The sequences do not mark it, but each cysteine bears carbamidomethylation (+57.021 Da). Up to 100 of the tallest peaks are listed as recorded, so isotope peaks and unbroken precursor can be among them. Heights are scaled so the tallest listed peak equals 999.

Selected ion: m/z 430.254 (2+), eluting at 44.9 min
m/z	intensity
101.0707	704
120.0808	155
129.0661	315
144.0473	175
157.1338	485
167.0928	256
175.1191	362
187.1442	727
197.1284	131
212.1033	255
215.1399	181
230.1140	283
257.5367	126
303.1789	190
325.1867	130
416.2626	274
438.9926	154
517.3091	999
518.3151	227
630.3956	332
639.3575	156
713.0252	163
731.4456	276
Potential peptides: {"GATLTLQR": "very high, 99%"}
Molecular formula: C36H66N12O12
Share of listed intensity explained: 76%
Cleavages seen: 6 of 7
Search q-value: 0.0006
Protein match: Unconventional myosin-Vb (MYO5B, Q9ULV0)
Precursor neutral mass: 858.493 Da
Residues the ladder does not order: G1-A2
Matched peaks: 101.0707 -> a2; 129.0661 -> b2; 175.1191 -> y1; 187.1442 -> internal TL-28; 197.1284 -> internal TL-18; 212.1033 -> b3-18; 215.1399 -> internal TL; 230.1140 -> b3; 303.1789 -> y2; 325.1867 -> b4-18; 416.2626 -> y3; 517.3091 -> y4; 518.3151 -> y4 isotope; 630.3956 -> y5; 731.4456 -> y6

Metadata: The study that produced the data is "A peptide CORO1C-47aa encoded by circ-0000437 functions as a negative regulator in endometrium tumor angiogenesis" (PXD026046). The sample is from Homo sapiens. Digestion enzyme: trypsin. The mass spectrometer used was LTQ Orbitrap Elite, with HCD as the fragmentation method.